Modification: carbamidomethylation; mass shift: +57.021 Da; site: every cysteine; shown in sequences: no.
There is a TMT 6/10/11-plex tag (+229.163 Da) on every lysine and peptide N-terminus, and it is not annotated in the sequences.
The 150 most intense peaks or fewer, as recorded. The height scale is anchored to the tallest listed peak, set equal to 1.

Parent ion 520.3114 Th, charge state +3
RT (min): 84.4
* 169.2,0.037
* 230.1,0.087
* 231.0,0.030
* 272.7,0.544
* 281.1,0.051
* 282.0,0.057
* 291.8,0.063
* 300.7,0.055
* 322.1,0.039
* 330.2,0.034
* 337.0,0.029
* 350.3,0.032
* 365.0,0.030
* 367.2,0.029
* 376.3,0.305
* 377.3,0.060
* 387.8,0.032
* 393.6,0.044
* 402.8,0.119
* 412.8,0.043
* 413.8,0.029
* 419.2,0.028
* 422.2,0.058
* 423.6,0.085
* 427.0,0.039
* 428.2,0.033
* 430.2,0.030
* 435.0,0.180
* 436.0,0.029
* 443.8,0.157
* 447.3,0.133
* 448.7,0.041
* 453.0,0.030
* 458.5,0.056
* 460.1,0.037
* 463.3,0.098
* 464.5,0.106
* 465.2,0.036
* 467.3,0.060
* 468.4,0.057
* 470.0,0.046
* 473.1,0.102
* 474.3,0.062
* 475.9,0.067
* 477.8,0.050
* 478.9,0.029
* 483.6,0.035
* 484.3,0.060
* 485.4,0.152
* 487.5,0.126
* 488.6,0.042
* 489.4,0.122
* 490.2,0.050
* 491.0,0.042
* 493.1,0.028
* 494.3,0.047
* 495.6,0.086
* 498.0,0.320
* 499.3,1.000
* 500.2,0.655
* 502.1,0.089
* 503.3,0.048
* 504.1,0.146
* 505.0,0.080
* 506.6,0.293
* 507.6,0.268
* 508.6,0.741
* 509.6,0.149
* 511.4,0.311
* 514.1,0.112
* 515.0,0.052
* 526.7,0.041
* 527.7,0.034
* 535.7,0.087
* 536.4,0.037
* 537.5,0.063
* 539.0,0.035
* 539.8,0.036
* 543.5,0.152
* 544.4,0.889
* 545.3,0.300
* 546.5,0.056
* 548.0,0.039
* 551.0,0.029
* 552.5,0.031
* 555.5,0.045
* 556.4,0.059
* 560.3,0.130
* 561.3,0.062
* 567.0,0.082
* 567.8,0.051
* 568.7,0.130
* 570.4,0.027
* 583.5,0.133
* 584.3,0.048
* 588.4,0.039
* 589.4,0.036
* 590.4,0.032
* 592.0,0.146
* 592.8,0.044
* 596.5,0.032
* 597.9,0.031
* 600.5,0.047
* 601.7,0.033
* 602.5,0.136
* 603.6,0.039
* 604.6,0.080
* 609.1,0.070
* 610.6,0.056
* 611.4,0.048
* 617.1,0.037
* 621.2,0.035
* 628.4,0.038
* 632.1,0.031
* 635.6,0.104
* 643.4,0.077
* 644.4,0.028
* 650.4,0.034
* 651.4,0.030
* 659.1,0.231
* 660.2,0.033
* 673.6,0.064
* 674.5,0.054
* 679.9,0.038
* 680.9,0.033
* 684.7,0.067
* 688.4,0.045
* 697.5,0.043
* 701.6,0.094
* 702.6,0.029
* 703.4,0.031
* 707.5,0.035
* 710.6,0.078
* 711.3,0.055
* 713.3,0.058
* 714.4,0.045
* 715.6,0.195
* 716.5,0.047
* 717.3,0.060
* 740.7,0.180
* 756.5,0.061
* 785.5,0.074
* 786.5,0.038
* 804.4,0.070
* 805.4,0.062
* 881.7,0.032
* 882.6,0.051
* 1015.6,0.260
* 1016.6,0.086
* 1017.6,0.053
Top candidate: LQVSQTEPAK
Reliability: confident
Not ruled out: none close
Modifications: only the fixed ones | Calculated monoisotopic mass: 1557.9132 Da | Precursor error: -0.5 ppm | Share of listed intensity explained: 34% | Species: Homo sapiens | Neutral mass: 1557.912 Da
Fragment annotation: b7-H2O^2 at 499.3, y3 at 544.4, b7^2 at 508.6, y3^2 at 272.7, y1 at 376.3, y3 iso1 at 545.3, b7 at 1015.6, b6-H2O^2 at 435.0, b6^2 at 443.8, b9-H2O^2 at 583.5, y2 at 447.3, b7 iso1 at 1016.6, y7^2 at 495.6, b5 at 785.5, y1 iso1 at 377.3, b5 iso1 at 786.5, b3 at 570.4

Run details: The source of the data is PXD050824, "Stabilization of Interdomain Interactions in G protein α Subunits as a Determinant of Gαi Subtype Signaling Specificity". Material from Homo sapiens was analysed. Cleaved with trypsin. Note that the data were acquired on Orbitrap Fusion with CID fragmentation. MS2 resolution: low (0.5 m/z tolerance).